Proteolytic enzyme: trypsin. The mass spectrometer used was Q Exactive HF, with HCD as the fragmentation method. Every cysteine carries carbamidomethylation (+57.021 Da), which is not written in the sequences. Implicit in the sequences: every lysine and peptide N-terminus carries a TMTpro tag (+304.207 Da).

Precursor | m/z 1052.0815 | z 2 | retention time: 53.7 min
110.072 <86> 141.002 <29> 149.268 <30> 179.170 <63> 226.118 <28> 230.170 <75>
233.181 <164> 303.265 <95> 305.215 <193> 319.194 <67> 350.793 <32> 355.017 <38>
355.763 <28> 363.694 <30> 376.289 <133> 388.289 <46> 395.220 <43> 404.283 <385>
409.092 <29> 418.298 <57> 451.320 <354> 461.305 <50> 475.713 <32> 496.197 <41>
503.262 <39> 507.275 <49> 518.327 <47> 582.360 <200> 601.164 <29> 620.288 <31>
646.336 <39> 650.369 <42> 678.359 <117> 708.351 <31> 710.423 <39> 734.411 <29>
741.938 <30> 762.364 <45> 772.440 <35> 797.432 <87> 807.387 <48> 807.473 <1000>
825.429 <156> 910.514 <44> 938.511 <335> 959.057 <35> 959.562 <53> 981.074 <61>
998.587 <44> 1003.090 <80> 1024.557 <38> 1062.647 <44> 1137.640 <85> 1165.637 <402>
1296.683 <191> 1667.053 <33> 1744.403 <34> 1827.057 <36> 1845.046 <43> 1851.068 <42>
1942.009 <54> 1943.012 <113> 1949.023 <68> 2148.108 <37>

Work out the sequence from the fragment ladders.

From precursor m/z 1052.0815 and charge 2+, the neutral mass comes to 2102.148 Da.

The y ladder begins at 19.018 (water plus a proton) and is read from the C-terminus:
y1 451.320: +432.302 = K(+304.21)
y2 582.360: +131.040 = M
y3 710.423: +128.063 = Q
y4 807.473: +97.050 = P
Intact peptide (MH+) less the final y ion: 1295.68 = an unresolved gap

b ions in order from the N-terminus, measured from a proton (1.007):
b1 404.283: +403.276 = V with the terminal +304.21
b2 461.305: +57.022 = G
b3 518.327: +57.022 = G
b4 678.359: +160.032 = C(+57.02)
b5 825.429: +147.070 = F
b6 938.511: +113.082 = L/I
b8 1165.637: +227.126 = a gap that fits A + R, or L/I + N, or Q + V (order open)
b9 1296.683: +131.046 = M

Sequence with mass gaps: VGGCFL[227.126]MPQMK. Any L could be I.

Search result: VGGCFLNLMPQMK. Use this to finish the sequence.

NL weighs 227.127, for the gap of 227.126.
Its calculated mass is 2102.134 Da, and the precursor gives 2102.148.

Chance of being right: 99%
Annotation:
mz,ion
226.118,int PQ
305.215,intact tag
376.289,a1
404.283,b1
451.320,y1
461.305,b2
518.327,b3
582.360,y2
678.359,b4
710.423,y3
797.432,a5
807.473,y4
825.429,b5
910.514,a6
938.511,b6
1137.640,a8
1165.637,b8
1296.683,b9